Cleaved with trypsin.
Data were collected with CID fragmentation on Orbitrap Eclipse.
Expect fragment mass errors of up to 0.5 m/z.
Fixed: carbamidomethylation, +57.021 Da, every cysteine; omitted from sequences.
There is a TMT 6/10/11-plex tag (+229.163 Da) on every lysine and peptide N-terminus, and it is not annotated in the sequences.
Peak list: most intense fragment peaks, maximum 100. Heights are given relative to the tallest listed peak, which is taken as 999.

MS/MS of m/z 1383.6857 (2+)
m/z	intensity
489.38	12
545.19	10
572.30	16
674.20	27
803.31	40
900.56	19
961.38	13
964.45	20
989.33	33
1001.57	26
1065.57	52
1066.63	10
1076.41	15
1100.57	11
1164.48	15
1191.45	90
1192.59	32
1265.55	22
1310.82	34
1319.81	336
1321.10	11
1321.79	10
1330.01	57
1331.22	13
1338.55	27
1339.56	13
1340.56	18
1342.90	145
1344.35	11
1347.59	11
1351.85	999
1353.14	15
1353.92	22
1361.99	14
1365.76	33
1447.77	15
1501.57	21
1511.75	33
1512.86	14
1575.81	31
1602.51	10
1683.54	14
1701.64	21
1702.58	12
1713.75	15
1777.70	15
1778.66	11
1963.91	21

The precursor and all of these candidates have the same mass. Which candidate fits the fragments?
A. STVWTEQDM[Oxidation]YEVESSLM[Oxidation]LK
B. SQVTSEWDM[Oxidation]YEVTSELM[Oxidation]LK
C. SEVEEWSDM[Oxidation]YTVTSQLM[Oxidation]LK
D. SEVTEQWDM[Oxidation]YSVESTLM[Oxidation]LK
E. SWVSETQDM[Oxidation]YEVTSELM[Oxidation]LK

Answer C: SEVEEWSDM[Oxidation]YTVTSQLM[Oxidation]LK.

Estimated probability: 0.99
Matched peaks: {"b3": 545.19, "b4": 674.20, "b5": 803.31, "y6": 964.45, "b6": 989.33, "y7": 1065.57, "y7 iso1": 1066.63, "b7": 1076.41, "b8": 1191.45, "b8 iso1": 1192.59, "y9": 1265.55, "b9": 1338.55, "b9 iso1": 1339.56, "b10": 1501.57, "y11": 1575.81, "b12": 1701.64, "b12 iso1": 1702.58, "y14": 1963.91}